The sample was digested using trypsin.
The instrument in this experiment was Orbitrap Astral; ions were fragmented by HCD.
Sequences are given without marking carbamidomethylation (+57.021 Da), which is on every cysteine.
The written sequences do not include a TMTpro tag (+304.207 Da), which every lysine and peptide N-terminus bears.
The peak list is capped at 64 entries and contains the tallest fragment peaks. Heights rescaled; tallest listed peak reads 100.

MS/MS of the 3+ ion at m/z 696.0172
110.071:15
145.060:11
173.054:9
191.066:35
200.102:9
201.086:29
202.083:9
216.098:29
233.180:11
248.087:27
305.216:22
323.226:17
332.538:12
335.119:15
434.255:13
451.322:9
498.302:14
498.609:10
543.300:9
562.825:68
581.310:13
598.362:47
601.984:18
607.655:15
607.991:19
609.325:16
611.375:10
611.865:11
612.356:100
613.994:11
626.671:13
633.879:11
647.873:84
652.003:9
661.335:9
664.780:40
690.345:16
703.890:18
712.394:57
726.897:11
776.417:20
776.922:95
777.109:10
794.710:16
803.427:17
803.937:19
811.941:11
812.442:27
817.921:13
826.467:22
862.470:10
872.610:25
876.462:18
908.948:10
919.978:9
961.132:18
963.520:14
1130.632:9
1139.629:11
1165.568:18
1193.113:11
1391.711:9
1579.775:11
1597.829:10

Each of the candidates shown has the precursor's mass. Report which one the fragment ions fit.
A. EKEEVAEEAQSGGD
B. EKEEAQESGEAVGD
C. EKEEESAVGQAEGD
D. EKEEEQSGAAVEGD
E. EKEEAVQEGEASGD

A fits best. Matched b and y fragment ions: 13 for A, 5 for B, 4 for C, 4 for D and 6 for E.

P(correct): 99%
Fragment ions:
* 191.066 = y2
* 248.087 = y3
* 335.119 = y4
* 434.255 = b1
* 498.302 = b3 2+
* 562.825 = b4 2+
* 612.356 = b5 2+
* 647.873 = b6 2+
* 712.394 = b7 2+
* 776.922 = b8 2+
* 812.442 = b9 2+
* 876.462 = b10 2+
* 919.978 = b11 2+
* 173.054 = y2-H2O
* 703.890 = b7-NH3 2+
* 803.427 = b9-H2O 2+
* 803.937 = b9-NH3 2+
* 690.345 = parent-NH3 3+
* 145.060 = SG internal
* 200.102 = AQ internal
* 201.086 = AE internal
* 202.083 = SGG internal
* 216.098 = QS internal